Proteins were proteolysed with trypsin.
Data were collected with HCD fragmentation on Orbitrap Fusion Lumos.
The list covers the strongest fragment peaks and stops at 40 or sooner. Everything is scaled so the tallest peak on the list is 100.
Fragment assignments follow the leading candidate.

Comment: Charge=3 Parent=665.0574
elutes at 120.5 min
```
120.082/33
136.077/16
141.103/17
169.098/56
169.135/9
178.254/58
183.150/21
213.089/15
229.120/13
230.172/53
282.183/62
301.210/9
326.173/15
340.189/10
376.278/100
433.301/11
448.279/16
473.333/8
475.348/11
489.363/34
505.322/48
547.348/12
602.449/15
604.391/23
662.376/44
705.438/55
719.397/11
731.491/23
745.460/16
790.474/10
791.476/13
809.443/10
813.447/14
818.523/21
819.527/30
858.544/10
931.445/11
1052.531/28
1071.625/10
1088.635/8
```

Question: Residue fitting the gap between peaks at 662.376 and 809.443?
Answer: The distance between the peaks is 147.067, which fits the residue mass of phenylalanine (F), 147.068.

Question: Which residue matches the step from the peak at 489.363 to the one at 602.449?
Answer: Observed 113.086, residue mass 113.084, matched to leucine or isoleucine (L/I).

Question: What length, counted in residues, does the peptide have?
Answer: Residue count: 13.

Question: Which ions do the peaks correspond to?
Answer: 376.278: y1, 489.363: y2, 602.449: y3, 731.491: y4, 301.210: b1, 448.279: b2, 547.348: b3, 662.376: b4, 809.443: b5, 1052.531: b7, 326.173: int(DPI), 340.189: int(PIE), 120.082: imm F, 230.172: whole tag

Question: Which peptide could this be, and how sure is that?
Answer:
#1 [TMT6plex]-AFVDFQDPIEIIK[TMT6plex] - confident

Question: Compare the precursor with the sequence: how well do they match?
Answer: The calculated m/z comes out at 665.0519, for an error of +8.3 ppm.